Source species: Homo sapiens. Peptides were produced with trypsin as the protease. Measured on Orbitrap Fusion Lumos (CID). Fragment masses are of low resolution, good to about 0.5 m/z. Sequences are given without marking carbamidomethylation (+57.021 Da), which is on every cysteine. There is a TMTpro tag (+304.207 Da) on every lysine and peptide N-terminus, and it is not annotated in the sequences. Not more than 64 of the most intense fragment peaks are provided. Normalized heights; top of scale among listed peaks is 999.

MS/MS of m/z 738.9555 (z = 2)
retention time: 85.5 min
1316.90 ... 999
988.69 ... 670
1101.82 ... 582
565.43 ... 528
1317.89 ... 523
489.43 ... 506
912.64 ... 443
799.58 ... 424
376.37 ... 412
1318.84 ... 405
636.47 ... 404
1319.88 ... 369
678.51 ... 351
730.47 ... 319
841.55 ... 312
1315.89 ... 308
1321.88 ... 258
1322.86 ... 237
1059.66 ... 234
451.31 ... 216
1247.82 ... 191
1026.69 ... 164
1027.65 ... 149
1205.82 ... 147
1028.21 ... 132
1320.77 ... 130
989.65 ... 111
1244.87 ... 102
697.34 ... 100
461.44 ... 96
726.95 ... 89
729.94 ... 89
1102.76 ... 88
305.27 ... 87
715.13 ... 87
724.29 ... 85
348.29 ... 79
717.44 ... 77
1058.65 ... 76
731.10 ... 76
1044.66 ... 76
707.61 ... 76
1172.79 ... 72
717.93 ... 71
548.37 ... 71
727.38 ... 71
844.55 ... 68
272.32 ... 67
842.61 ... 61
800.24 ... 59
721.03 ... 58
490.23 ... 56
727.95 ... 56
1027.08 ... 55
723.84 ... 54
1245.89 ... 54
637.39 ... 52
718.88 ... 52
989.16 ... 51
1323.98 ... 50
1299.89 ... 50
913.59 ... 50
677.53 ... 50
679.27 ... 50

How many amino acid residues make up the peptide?
Its length is 7 residues.

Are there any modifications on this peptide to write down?
Negative.

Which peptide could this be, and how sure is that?
LAFNYLK, highly likely, 95%

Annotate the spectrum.
451.31 y1, 461.44 a2, 489.43 b2, 636.47 b3, 637.39 b3 isotope, 727.38 y3, 729.94 p-18(2+), 841.55 y4, 842.61 y4 isotope, 913.59 b5, 988.69 y5, 1026.69 b6, 1059.66 y6